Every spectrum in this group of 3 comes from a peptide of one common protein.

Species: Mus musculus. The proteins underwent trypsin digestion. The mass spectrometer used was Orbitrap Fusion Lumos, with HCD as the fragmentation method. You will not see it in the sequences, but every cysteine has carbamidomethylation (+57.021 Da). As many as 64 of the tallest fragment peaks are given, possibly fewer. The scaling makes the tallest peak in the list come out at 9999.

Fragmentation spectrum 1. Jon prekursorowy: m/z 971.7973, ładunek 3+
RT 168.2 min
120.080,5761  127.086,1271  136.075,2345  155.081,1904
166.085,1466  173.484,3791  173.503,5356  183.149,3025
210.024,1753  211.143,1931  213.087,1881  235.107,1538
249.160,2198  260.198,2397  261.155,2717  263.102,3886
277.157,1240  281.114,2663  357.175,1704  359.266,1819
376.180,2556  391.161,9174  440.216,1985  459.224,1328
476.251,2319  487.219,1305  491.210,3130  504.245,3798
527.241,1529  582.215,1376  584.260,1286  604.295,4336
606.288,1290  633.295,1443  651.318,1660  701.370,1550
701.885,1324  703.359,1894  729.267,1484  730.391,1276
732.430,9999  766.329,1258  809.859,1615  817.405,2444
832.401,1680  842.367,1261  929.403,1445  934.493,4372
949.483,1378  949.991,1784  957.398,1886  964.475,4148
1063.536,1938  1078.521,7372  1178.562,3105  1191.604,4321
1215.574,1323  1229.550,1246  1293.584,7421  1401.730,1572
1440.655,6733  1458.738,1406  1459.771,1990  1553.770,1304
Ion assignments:
120.080,imm(F)
136.075,imm(Y)
249.160,a(2)
261.155,y(3)
277.157,b(2)
376.180,y(4)
440.216,int PDVQ
491.210,y(5)
604.295,y(6)
701.370,y(13)(2+)
703.359,y(7)
817.405,y(8)
842.367,b(7)
929.403,b(8)
949.483,y(18)(2+)
949.991,y(18)(2+) M+1
964.475,y(9)
1078.521,y(10)
1191.604,y(11)
1401.730,y(13)
1458.738,y(14)
Proposed peptide: IYSDSEFSSPDVQGPIINFNVLDDGGK
How sure: 99%

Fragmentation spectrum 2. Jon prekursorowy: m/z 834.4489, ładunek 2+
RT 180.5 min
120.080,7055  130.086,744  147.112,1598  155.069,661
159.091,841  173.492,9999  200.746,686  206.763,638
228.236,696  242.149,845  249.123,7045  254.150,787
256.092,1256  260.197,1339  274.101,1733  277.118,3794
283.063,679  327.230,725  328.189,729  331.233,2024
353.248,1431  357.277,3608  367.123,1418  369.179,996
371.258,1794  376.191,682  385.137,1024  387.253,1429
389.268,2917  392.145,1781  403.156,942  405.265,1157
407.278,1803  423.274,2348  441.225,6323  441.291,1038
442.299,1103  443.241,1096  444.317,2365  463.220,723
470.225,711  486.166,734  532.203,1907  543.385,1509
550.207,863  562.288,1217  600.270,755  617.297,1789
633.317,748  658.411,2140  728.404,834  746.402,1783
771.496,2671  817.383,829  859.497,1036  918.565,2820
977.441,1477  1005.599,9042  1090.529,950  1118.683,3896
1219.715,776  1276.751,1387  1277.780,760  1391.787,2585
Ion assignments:
120.080,imm(F)
130.086,y(1)-NH3
147.112,y(1)
249.123,a(2)
256.092,int DGT-H2O
260.197,y(2)
274.101,int DGT
277.118,b(2)
328.189,int LDV
331.233,y(3)
392.145,b(3)
444.317,y(4)
463.220,int SFLD
532.203,b(5)-H2O
543.385,y(5)
550.207,b(5)
658.411,y(6)
771.496,y(7)
918.565,y(8)
1005.599,y(9)
1118.683,y(10)
1219.715,y(11)
1276.751,y(12)
1391.787,y(13)
Proposed peptide: FEDGTISFLDVIALK
How sure: 99%

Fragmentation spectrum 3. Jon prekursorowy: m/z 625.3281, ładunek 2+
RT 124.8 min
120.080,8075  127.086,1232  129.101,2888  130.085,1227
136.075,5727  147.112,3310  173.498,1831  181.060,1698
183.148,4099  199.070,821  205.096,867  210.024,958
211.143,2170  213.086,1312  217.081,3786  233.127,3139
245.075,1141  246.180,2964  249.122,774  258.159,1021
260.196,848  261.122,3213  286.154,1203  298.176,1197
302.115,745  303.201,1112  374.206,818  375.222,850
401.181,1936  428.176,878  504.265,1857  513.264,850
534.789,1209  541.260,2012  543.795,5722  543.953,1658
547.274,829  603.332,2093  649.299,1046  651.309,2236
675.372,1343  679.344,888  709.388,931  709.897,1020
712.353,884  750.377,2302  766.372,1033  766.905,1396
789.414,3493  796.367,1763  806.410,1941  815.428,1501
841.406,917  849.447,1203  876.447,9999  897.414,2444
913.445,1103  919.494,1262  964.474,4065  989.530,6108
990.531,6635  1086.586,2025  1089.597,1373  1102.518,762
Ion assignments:
129.101,y(1)-H2O
130.085,y(1)-NH3
136.075,imm(Y)
147.112,y(1)
233.127,a(2)
246.180,y(2)
261.122,b(2)
298.176,int PLS
374.206,b(3)
375.222,y(3)
504.265,y(4)
534.789,y(9)-H2O(2+)
543.795,y(9)(2+)
603.332,y(5)
789.414,y(6)
876.447,y(7)
989.530,y(8)
1086.586,y(9)
Proposed peptide: YPLSWVEEVK
How sure: 99%
Likely also present: DEPDTNLVALMKEDGVK [z=3] - b(2) 245.075, y(3) 303.201, y(5) 547.274, y(7) 806.410, y(8) 919.494, y(9) 990.531, y(10) 1089.597

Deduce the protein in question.
Molybdenum cofactor sulfurase (Mocos, Q14CH1).

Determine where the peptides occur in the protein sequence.
YPLSWVEEVK (211-220), FEDGTISFLDVIALK (315-329), IYSDSEFSSPDVQGPIINFNVLDDGGK (374-400).

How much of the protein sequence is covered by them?
Of 862 residues, they cover 52 (6%).